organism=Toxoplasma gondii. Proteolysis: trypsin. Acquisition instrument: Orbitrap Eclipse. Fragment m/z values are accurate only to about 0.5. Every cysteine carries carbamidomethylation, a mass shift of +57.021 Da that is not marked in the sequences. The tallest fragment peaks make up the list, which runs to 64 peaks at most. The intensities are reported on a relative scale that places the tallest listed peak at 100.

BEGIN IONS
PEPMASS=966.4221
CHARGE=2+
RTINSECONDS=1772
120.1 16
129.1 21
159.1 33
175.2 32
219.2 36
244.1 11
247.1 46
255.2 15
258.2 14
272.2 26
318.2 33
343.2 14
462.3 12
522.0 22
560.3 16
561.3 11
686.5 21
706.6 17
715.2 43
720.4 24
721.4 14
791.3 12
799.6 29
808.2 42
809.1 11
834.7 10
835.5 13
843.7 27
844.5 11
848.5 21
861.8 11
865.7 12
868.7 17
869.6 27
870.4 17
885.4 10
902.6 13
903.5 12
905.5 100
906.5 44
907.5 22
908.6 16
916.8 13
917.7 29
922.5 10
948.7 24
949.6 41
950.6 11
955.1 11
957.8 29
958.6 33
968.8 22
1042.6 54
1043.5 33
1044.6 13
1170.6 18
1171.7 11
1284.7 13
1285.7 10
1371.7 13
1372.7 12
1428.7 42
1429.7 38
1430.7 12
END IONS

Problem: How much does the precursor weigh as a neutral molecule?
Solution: By the relation M = (m/z − 1.00728) × 2, M is 1930.830 Da.

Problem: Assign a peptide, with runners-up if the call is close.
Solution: VFAWGSNQHGQCGCAPR [confident, 99%]

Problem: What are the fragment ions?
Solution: 120.1 = immonium F, 159.1 = immonium W, 175.2 = y1, 219.2 = a2, 247.1 = b2, 255.2 = y2-NH3, 272.2 = y2, 318.2 = b3, 343.2 = y3, 522.0 = y9++, 560.3 = y5, 561.3 = b5, 686.5 = y12++, 715.2 = y13++, 720.4 = y6, 721.4 = y6 13C, 808.2 = y14++, 843.7 = y15++, 848.5 = y7, 905.5 = y8, 906.5 = y8 13C, 957.8 = parent-H2O++, 1042.6 = y9, 1043.5 = y9 13C, 1170.6 = y10, 1171.7 = y10 13C, 1284.7 = y11, 1285.7 = y11 13C, 1371.7 = y12, 1428.7 = y13

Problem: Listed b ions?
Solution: b2, b3 and b5.

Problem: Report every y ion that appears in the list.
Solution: y1, y2, y3, y5, y6, y7, y8, y9, y10, y11, y12, y13, y14 and y15.

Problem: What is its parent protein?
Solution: Myosin H (TGME49_243250, A0A125YQD4), residues 1206 to 1222.

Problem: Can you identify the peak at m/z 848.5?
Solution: Identity of m/z 848.5: y7 - the last 7 residues (QCGCAPR), charge 1+.